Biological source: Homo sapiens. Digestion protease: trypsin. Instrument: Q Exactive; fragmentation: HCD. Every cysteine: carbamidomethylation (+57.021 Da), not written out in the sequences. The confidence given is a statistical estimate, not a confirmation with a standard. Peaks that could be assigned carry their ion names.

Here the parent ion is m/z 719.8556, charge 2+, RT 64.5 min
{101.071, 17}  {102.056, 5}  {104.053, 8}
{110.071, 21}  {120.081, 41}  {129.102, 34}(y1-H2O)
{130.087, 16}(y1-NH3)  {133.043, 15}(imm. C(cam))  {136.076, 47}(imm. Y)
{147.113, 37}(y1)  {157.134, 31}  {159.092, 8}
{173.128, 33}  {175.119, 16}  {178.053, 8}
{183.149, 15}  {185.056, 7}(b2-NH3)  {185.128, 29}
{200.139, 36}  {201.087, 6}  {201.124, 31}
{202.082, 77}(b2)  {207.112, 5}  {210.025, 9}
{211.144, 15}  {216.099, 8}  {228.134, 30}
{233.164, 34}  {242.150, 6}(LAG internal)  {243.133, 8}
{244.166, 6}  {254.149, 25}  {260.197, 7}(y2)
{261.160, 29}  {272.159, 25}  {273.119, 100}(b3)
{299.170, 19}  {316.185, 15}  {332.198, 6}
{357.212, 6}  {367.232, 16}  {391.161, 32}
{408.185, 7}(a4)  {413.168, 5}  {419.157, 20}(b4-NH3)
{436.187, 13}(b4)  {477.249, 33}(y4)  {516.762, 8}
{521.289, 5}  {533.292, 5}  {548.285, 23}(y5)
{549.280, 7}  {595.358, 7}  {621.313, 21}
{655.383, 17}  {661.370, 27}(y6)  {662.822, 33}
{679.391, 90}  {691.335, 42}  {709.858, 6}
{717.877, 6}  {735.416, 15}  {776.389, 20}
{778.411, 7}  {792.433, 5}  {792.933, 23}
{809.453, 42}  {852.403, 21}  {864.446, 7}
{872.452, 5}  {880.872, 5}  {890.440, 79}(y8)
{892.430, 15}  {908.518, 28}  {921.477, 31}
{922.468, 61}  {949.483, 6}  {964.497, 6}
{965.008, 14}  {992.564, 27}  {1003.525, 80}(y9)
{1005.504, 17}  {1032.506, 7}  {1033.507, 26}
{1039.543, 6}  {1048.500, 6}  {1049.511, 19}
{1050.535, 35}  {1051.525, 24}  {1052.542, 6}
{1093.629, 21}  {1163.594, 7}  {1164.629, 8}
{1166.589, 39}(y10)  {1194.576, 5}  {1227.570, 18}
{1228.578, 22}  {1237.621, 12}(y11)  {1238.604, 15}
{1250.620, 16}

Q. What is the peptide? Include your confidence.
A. SNAYLNDLAGCIK
Confidence: firm
Lower-ranked matches: none close

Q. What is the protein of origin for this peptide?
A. Aldehyde dehydrogenase 1A1 (ALDH1A1, P00352), residues 116 to 128.

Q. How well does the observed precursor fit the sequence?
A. The calculated m/z is 719.8534, so the error is +3.1 ppm.

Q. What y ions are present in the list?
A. y1, y2, y4, y5, y6, y8, y9, y10 and y11.